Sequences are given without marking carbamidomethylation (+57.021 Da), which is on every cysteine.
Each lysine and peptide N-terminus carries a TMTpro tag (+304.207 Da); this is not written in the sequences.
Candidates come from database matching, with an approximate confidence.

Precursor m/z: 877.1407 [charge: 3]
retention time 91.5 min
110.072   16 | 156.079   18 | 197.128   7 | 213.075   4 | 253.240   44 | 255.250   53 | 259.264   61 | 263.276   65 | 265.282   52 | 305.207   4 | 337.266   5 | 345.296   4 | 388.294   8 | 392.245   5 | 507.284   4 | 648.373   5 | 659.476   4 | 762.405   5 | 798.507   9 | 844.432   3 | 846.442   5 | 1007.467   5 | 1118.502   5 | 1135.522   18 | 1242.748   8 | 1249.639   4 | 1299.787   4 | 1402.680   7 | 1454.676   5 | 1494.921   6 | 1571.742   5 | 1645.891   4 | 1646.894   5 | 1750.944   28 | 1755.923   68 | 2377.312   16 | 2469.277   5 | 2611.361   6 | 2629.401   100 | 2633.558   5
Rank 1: SQQNDEEPVATSQLLKPH
Probability: 85%
PTMs: only the fixed ones; Monoisotopic mass: 2628.4004 Da; Explained intensity: 31%; Backbone bonds with an ion: 8 of 17; Measured neutral mass: 2628.400 Da; Termini: one end was not made by the enzyme
Fragment annotation:
110.072   16 "immonium H" | 156.079   18 "y1+" | 197.128   7 "?" | 213.075   4 "?" | 253.240   44 "?" | 255.250   53 "?" | 259.264   61 "?" | 263.276   65 "?" | 265.282   52 "?" | 305.207   4 "?" | 337.266   5 "?" | 345.296   4 "?" | 388.294   8 "?" | 392.245   5 "b1+" | 507.284   4 "?" | 648.373   5 "b3+" | 659.476   4 "?" | 762.405   5 "b4+" | 798.507   9 "y4+" | 844.432   3 "?" | 846.442   5 "?" | 1007.467   5 "?" | 1118.502   5 "b7-NH3+" | 1135.522   18 "b7+" | 1242.748   8 "?" | 1249.639   4 "?" | 1299.787   4 "?" | 1402.680   7 "b10+" | 1454.676   5 "?" | 1494.921   6 "y11+" | 1571.742   5 "?" | 1645.891   4 "?" | 1646.894   5 "?" | 1750.944   28 "?" | 1755.923   68 "?" | 2377.312   16 "b16+" | 2469.277   5 "?" | 2611.361   6 "?" | 2629.401   100 "parent+" | 2633.558   5 "?"

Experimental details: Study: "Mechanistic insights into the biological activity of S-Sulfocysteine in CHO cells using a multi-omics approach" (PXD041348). Origin (species): Cricetulus griseus. The sample: run type: fraction series; strain: CHO-K1 GS; material: cells; extract: tryptic peptides, high pH reversed-phase fraction; fraction: fraction 2. Digestion enzyme: trypsin. Spectra from timsTOF Pro.